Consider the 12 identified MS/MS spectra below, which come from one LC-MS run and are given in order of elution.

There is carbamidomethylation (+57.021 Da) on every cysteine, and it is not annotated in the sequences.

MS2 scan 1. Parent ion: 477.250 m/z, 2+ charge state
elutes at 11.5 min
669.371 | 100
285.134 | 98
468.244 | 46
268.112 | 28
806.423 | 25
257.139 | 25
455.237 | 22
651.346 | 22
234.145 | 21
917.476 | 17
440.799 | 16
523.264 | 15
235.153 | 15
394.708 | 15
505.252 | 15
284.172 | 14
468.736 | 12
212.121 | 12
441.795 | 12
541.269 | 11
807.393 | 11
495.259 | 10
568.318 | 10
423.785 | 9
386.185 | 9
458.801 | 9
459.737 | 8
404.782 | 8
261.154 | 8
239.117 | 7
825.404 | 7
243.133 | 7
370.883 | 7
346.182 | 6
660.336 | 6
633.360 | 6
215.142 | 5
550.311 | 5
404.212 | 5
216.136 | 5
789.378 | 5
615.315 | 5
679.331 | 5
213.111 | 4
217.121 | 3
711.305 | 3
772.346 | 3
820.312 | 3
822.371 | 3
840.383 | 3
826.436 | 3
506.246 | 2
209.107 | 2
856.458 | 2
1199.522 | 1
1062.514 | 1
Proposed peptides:
* FHTINGHK - 99%
Backbone bonds with an ion: 6 of 7
Fragment matches: y2 (284.172), y4 (455.237), y5 (568.318), y6 (669.371), y7 (806.423), b2 (285.134), b3 (386.185), b7 (807.393), y7-H2O^2 (394.708), b7-H2O (789.378), a2 (257.139), precursor-H2O^2 (468.244), precursor-NH3^2 (468.736)

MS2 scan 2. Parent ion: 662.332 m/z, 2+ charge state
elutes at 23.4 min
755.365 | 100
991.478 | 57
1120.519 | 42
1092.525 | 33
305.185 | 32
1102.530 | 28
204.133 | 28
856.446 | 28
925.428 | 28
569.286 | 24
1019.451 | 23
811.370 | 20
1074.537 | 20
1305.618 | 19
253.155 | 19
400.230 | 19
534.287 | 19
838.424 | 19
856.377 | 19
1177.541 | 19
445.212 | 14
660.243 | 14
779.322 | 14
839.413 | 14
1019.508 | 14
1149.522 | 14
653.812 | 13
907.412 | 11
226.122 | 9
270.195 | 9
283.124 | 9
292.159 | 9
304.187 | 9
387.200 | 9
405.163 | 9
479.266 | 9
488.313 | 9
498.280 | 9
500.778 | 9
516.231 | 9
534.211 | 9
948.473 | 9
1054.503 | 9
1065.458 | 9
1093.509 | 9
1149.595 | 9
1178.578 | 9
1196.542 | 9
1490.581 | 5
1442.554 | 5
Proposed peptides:
* LREPSGDTYTGK - 99%
Backbone bonds with an ion: 6 of 11
Fragment matches: y2 (204.133), y3 (305.185), y5 (569.286), y9 (925.428), b2 (270.195), b7 (755.365), b10 (1120.519), b11 (1177.541), y9-H2O (907.412), b4-NH3 (479.266), b10-H2O (1102.530), a10 (1092.525), precursor-NH3^2 (653.812)

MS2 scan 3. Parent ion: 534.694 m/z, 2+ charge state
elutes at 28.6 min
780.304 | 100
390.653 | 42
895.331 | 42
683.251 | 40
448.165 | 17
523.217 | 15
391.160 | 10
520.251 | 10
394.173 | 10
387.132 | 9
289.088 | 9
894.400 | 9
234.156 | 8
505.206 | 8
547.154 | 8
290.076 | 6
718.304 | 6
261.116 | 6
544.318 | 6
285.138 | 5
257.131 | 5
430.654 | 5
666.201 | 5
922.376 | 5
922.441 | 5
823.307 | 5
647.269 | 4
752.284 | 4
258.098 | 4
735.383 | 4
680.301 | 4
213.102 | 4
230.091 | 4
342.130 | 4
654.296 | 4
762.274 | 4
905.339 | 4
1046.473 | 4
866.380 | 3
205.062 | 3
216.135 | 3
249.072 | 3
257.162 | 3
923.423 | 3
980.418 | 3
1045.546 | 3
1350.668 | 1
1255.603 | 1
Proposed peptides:
* (+42.01)-MDPCECSK - 99%
Backbone bonds with an ion: 5 of 7
Fragment matches: y3 (394.173), y4 (523.217), y5 (683.251), y5^2 (342.130), y6 (780.304), y6^2 (390.653), y7 (895.331), y7^2 (448.165), b2 (289.088), y2-H2O (216.135), y4-H2O (505.206), int. PCE (387.132)

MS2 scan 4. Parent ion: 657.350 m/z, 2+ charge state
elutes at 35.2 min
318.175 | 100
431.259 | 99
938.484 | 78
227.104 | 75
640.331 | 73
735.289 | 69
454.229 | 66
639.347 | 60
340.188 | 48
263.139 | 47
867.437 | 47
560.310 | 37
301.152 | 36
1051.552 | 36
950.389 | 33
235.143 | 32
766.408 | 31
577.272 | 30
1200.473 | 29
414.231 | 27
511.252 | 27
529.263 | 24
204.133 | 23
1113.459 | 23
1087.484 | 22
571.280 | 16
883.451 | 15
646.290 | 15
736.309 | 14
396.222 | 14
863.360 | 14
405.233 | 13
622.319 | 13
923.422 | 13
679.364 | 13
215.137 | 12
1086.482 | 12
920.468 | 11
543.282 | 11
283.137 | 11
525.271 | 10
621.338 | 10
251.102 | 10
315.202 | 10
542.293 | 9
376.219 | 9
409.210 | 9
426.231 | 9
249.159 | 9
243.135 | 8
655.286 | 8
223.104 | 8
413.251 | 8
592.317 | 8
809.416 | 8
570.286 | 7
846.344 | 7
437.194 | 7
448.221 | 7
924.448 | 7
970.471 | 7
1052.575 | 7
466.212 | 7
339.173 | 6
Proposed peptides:
* VYIATSSGSTSIK - 90%
Backbone bonds with an ion: 5 of 12
Protein's organism: Oncorhynchus mykiss
Fragment matches: y7 (679.364), y7^2 (340.188), y8 (766.408), y9 (867.437), y10 (938.484), y11 (1051.552), b2 (263.139), b3 (376.219), y10-H2O (920.468), a2 (235.143)

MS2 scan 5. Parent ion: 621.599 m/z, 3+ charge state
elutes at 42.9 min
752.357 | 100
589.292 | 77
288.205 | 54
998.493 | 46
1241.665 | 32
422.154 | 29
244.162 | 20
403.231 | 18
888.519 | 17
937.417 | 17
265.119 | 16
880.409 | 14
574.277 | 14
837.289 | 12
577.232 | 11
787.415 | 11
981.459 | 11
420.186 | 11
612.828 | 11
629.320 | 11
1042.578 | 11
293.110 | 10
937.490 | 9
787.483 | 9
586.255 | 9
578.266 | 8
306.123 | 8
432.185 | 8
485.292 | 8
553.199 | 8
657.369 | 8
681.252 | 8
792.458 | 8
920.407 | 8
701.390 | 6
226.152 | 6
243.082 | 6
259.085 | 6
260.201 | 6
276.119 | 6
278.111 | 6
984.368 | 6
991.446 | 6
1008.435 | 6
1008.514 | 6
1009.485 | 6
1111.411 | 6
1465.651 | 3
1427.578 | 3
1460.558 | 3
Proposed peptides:
* YEEMQSSAGQYGEDLR - 99%
Backbone bonds with an ion: 9 of 15
Fragment matches: y2 (288.205), y3 (403.231), y5 (589.292), y6 (752.357), y7 (880.409), b2 (293.110), b3 (422.154), b4 (553.199), b5 (681.252), b13 (1460.558), y8-NH3 (920.407), y9-NH3 (991.446), a2 (265.119), int. AGQY (420.186)

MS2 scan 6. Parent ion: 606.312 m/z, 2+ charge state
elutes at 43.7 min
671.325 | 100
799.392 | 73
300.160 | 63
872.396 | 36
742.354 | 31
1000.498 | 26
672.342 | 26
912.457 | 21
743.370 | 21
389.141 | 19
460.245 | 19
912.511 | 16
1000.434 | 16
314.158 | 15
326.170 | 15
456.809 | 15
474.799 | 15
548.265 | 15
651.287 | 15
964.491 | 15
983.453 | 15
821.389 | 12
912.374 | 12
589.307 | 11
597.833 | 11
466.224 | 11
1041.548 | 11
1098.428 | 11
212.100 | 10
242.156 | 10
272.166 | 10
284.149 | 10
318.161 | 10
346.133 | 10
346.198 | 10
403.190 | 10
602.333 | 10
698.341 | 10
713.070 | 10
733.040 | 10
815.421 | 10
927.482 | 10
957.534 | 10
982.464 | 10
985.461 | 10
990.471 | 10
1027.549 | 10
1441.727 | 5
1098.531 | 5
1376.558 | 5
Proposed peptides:
* LGELGAPNMGPR - 90%
Backbone bonds with an ion: 5 of 11
Fragment matches: y6 (671.325), y7 (742.354), y8 (799.392), y9 (912.457), y11 (1098.531), b3 (300.160), a3 (272.166)

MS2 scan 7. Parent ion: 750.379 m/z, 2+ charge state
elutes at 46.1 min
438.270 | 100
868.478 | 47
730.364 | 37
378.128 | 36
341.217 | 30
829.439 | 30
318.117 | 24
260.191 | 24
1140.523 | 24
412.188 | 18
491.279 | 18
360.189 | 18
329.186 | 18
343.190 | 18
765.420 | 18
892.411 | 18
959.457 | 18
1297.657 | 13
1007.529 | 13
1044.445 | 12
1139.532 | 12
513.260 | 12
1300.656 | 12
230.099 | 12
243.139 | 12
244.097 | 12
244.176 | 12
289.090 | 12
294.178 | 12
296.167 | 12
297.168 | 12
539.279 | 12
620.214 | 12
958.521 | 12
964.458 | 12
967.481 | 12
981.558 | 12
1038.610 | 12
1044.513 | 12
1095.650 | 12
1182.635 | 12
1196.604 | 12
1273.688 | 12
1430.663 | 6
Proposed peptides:
* MADSGGLPQLTQPGK - 90%
Backbone bonds with an ion: 4 of 14
Fragment matches: y8 (868.478), y9 (981.558), y9^2 (491.279), y12 (1182.635), y13 (1297.657), y5-NH3 (513.260)

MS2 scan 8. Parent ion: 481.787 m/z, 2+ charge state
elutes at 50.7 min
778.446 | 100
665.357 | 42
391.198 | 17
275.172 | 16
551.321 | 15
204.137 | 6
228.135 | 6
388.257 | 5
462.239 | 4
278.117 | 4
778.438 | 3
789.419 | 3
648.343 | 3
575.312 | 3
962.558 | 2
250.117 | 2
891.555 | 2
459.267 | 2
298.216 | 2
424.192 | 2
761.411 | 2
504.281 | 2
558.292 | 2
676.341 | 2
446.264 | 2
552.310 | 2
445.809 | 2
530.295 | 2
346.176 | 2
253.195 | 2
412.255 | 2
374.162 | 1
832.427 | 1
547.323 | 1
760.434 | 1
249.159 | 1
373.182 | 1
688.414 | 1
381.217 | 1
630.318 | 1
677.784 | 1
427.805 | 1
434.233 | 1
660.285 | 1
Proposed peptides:
* AILNYIAGK - 99%
Backbone bonds with an ion: 7 of 8
Fragment matches: y2 (204.137), y3 (275.172), y4 (388.257), y5 (551.321), y6 (665.357), y7 (778.446), y8^2 (446.264), b3 (298.216), b4 (412.255), b5 (575.312), b6 (688.414), y6-NH3 (648.343), y7-NH3 (761.411), y7-NH3^2 (381.217), b5-NH3 (558.292), a5 (547.323), int. LN (228.135), int. LNY (391.198), int. NYIA (462.239), int. ILNY (504.281)

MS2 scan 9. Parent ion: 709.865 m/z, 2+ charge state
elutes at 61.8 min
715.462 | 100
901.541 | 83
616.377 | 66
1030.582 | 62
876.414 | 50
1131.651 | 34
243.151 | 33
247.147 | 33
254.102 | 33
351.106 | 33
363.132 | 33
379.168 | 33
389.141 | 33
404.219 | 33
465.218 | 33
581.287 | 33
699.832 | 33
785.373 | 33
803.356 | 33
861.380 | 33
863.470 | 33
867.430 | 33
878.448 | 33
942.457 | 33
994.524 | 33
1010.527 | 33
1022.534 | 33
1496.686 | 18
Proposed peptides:
* (+42.01)-MNTESVVIVSAAR - 90%
Backbone bonds with an ion: 5 of 12
Fragment matches: y4 (404.219), y6 (616.377), y9 (901.541), y10 (1030.582), y11 (1131.651), b3 (389.141), b7 (803.356)

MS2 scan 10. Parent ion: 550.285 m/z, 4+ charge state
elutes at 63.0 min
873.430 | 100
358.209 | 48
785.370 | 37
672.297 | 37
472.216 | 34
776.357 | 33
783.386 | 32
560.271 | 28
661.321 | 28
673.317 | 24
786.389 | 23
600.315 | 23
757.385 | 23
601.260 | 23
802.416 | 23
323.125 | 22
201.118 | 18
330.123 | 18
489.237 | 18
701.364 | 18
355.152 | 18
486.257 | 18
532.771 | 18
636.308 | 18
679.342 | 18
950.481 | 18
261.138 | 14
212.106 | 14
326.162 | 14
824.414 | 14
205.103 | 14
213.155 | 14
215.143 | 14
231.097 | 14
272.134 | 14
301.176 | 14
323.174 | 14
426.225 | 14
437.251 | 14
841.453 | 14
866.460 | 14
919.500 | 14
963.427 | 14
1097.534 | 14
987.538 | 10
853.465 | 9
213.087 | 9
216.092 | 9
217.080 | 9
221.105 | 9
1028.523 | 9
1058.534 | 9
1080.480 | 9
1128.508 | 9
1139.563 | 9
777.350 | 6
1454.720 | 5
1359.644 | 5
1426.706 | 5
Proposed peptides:
* DRAEEAIKDLESQIQNPNK - 90%
Backbone bonds with an ion: 8 of 18
Fragment matches: y3 (358.209), y5 (600.315), y7 (841.453), b2 (272.134), b4 (472.216), b5 (601.260), b6 (672.297), b7 (785.370), b12^2 (679.342), y7-NH3 (824.414), a7 (757.385), int. KDLE (486.257)

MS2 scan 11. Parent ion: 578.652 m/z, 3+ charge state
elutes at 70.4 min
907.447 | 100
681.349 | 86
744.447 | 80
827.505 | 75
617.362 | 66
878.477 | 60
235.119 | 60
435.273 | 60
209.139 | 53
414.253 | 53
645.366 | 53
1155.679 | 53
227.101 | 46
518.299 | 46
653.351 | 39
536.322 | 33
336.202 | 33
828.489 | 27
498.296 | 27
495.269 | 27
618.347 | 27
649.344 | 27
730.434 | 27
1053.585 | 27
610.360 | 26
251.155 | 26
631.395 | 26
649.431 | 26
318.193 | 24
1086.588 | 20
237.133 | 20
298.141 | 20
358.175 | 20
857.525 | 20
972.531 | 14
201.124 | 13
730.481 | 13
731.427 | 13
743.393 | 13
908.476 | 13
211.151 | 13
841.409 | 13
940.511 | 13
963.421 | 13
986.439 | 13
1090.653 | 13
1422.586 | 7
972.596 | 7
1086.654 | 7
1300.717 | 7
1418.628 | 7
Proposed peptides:
* PHFLWPEPLSAAQLK - 90%
Backbone bonds with an ion: 5 of 14
Fragment matches: y6 (617.362), y8 (827.505), y8^2 (414.253), y10 (1053.585), b2 (235.119), b4 (495.269), b5 (681.349), b7 (907.447), y10-H2O^2 (518.299), a5 (653.351), int. SAAQ (358.175)

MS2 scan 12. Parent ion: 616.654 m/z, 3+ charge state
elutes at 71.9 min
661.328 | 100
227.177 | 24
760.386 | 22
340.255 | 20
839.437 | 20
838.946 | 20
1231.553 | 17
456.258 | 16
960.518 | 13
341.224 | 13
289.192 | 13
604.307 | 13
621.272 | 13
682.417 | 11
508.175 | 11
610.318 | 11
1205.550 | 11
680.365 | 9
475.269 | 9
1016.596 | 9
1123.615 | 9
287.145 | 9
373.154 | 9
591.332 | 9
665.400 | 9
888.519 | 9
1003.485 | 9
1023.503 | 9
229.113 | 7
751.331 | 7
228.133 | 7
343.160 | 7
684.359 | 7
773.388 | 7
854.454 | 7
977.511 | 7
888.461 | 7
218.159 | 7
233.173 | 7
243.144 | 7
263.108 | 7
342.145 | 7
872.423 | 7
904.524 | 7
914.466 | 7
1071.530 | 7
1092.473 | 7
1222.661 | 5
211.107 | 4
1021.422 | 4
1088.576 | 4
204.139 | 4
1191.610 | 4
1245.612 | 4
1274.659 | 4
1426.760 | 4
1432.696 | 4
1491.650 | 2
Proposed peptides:
* LIILNDYDQVGEWAAK - 99%
Backbone bonds with an ion: 10 of 15
Fragment matches: y3 (289.192), y4 (475.269), y5 (604.307), y6 (661.328), y7 (760.386), y8 (888.461), y9 (1003.485), b2 (227.177), b3 (340.255), b6 (682.417), b8 (960.518), b9 (1088.576), y13-NH3 (1491.650), b6-NH3 (665.400), b9-NH3 (1071.530), int. LN (228.133), int. LND (343.160), int. GEW (373.154)

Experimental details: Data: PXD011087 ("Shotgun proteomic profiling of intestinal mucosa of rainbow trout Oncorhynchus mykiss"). Organism: Oncorhynchus mykiss. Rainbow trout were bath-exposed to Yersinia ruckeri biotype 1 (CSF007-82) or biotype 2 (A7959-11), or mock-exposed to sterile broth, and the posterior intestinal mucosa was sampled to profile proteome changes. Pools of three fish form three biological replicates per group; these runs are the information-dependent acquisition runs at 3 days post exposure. The sample: material: posterior intestinal mucosa; treatment: mock exposure (sterile tryptic soya broth); time: 3 days post exposure; extract: FASP tryptic digest. Proteins were subjected to digestion with trypsin. Spectrometer: TripleTOF 5600.